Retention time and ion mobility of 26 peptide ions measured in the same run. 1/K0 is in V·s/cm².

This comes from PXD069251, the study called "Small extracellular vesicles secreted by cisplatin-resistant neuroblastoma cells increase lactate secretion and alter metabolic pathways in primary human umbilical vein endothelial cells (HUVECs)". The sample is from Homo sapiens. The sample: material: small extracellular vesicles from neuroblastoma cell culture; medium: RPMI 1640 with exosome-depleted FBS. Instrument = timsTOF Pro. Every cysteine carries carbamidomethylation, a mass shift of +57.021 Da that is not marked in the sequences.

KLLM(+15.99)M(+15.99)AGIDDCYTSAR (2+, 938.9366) RT 22.5 min; 1/K0 = 1.136
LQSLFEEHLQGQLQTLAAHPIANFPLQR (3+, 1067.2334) RT 48.9 min; 1/K0 = 1.219
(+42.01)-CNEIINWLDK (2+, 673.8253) RT 49.1 min; 1/K0 = 0.962
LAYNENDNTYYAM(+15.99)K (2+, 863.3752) RT 20.1 min; 1/K0 = 1.054
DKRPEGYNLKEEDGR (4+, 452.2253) RT 10.2 min; 1/K0 = 0.776
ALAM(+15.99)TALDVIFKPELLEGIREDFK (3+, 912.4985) RT 56.1 min; 1/K0 = 1.131
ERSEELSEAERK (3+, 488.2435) RT 9.4 min; 1/K0 = 0.783
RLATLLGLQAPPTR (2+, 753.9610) RT 32.3 min; 1/K0 = 1.037
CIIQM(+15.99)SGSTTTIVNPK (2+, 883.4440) RT 25.7 min; 1/K0 = 1.101
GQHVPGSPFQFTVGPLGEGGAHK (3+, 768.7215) RT 34.4 min; 1/K0 = 1.017
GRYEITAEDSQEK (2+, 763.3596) RT 12.3 min; 1/K0 = 1.005
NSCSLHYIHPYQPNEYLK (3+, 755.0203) RT 26.4 min; 1/K0 = 0.996
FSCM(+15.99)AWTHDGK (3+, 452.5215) RT 15.5 min; 1/K0 = 0.744
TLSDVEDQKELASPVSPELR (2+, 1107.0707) RT 30.9 min; 1/K0 = 1.241
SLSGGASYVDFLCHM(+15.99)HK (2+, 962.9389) RT 29.6 min; 1/K0 = 1.217
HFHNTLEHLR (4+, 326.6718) RT 10.8 min; 1/K0 = 0.691
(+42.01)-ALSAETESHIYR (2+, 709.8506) RT 26.8 min; 1/K0 = 1.014
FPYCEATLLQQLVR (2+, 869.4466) RT 51.0 min; 1/K0 = 1.086
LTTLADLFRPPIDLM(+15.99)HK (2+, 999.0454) RT 47.0 min; 1/K0 = 1.234
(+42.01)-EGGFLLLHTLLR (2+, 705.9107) RT 55.0 min; 1/K0 = 1.040
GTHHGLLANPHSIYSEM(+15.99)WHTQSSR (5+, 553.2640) RT 19.9 min; 1/K0 = 0.872
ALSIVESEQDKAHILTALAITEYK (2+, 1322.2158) RT 43.4 min; 1/K0 = 1.369
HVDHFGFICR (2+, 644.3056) RT 20.0 min; 1/K0 = 0.945
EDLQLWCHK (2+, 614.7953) RT 24.1 min; 1/K0 = 0.908
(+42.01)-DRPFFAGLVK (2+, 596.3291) RT 38.9 min; 1/K0 = 0.909
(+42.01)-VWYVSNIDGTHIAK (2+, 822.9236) RT 40.1 min; 1/K0 = 1.089